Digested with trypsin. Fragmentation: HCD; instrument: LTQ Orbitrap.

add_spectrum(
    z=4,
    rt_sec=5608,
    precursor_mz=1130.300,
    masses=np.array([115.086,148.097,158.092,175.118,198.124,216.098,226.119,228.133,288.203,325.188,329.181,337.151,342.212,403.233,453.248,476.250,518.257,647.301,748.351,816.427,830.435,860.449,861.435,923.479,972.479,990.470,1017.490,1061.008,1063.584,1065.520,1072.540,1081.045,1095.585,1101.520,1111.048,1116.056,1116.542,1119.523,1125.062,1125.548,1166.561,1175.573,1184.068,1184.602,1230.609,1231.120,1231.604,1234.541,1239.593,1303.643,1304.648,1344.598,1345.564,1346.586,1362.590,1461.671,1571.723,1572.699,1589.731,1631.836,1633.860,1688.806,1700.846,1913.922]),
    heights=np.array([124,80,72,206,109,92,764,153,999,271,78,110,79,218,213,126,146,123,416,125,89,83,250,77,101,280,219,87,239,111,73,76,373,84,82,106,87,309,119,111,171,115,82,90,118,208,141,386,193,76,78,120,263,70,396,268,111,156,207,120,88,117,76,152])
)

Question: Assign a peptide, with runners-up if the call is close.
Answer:
- (+28.03)-VSGGFPEDSSK(+28.03)EK(+28.03)NLVSWESQTQPQVQVQDEEITEDDLR: 90%

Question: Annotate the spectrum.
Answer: y1-NH3 at 158.092 | y1 at 175.118 | int(QP-CO) at 198.124 | int(SQ) at 216.098 | int(QP) at 226.119 | int(NL) at 228.133 | y2 at 288.203 | int(PQV) at 325.188 | b4 at 329.181 | y3 at 403.233 | int(QPQV) at 453.248 | b5 at 476.250 | y4 at 518.257 | y5 at 647.301 | y6 at 748.351 | b15^2+ at 830.435 | y7 at 861.435 | b17^2+ at 923.479 | y8-H2O at 972.479 | y8 at 990.470 | b19-NH3^2+ at 1072.540 | b19^2+ at 1081.045 | y9-H2O at 1101.520 | b20-NH3^2+ at 1116.056 | y9 at 1119.523 | b22-NH3^2+ at 1230.609 | b22-NH3^2+ isotope at 1231.120 | y10 at 1234.541 | y11-H2O at 1344.598 | y11-NH3 at 1345.564 | y11 at 1362.590 | y12 at 1461.671 | y13-H2O at 1571.723 | y13-NH3 at 1572.699 | y13 at 1589.731 | y14 at 1688.806 | y16 at 1913.922

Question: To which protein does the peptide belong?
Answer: Syntaxin-7 (Stx7, O70439), residues 128 to 166.

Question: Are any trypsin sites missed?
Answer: No.